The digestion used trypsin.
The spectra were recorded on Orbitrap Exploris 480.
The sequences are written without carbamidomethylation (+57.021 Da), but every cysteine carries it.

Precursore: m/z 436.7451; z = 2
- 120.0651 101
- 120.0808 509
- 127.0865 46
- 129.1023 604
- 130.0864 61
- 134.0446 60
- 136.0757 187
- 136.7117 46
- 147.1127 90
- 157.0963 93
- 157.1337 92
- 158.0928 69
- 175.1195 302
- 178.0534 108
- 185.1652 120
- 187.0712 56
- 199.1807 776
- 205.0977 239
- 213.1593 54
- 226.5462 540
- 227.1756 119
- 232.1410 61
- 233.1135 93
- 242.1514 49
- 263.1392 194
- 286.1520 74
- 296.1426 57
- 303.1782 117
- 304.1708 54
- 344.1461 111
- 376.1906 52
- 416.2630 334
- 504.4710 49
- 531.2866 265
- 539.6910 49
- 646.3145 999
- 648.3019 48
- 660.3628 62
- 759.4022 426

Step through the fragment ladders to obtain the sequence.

Precursor (2+) at m/z 436.7451: neutral mass 871.476 Da.

In the y series, reading runs from the C-terminus and begins at water plus a proton (19.018):
y1 175.1195: +156.1017 = R
y2 232.1410: +57.0215 = G
y3 303.1782: +71.0372 = A
y4 416.2630: +113.0848 = L/I
y5 531.2866: +115.0236 = D
y6 646.3145: +115.0279 = D
y7 759.4022: +113.0877 = L/I
From the last y ion up to MH+: 113.08 = L/I

Result: IIDDIAGR, 871.476 Da (calculated). The mass differences alone cannot distinguish L from I.

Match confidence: very strong, 99%
Peaks accounted for:
646.3145,y6
199.1807,a2
759.4022,y7
416.2630,y4
175.1195,y1
531.2866,y5
227.1756,b2
303.1782,y3
344.1461,IDD internal
286.1520,y3-NH3
158.0928,y1-NH3
232.1410,y2
242.1514,IAG internal